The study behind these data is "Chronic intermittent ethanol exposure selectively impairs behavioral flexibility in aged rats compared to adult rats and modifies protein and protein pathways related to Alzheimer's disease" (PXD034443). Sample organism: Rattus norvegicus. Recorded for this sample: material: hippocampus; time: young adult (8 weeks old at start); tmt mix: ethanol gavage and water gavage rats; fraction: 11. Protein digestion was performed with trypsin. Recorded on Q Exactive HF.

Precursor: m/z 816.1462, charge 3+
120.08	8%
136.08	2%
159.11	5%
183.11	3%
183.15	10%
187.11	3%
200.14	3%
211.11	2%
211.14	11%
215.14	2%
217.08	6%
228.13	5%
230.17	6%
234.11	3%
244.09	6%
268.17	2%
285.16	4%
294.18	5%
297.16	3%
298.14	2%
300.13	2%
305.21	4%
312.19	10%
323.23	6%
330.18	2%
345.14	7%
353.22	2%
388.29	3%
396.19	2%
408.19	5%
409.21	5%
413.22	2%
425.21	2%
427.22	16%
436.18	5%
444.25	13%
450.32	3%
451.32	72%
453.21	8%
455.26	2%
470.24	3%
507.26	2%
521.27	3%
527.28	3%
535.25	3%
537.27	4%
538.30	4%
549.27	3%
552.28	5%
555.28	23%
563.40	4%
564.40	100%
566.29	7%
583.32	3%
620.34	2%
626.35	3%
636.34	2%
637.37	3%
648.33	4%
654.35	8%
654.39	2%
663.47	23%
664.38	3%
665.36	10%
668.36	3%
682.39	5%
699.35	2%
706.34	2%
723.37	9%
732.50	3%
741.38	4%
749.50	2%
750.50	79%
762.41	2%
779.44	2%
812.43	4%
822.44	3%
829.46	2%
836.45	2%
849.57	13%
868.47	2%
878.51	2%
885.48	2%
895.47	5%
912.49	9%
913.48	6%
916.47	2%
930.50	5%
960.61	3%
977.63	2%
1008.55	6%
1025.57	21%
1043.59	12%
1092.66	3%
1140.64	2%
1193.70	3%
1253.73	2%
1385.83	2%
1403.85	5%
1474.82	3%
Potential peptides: {"LNGQGLVFTLPLTDQVSVIK[TMTpro]": "99%"}
PTMs: a TMTpro tag on K20
Theoretical neutral mass: 2445.4168 Da
Share of listed intensity explained: 77%
Protein match: Splicing factor 3A subunit 1 (Sf3a1, D3ZQM0)
Protein positions: 720-739
Order not shown by the fragments: L1-N2
Ions assigned:
- 120.08: imm. F
- 159.11: int VS-28
- 183.15: int LP-28
- 187.11: int VS
- 200.14: a2
- 211.11: b2-17
- 211.14: int LP
- 215.14: int TL
- 217.08: int TD
- 228.13: b2
- 244.09: int DQ
- 285.16: b3
- 294.18: int TLP-18
- 300.13: int NGQ
- 305.21: tag ion
- 312.19: int TLP
- 345.14: int TDQ
- 396.19: b4-17
- 413.22: b4
- 427.22: int PLTD
- 451.32: y1
- 453.21: b5-17
- 470.24: b5
- 555.28: int PLTDQ
- 564.40: y2
- 566.29: b6-17
- 583.32: b6
- 654.35: int PLTDQV
- 654.39: a7
- 663.47: y3
- 664.38: b7-18
- 665.36: b7-17
- 682.39: b7
- 732.50: y4-18
- 750.50: y4
- 812.43: b8-17
- 829.46: b8
- 849.57: y5
- 912.49: b9-18
- 913.48: b9-17
- 930.50: b9
- 960.61: y6-17
- 977.63: y6
- 1025.57: b10-18
- 1043.59: b10
- 1092.66: y7
- 1140.64: b11
- 1193.70: y8
- 1253.73: b12
- 1385.83: y10-18
- 1403.85: y10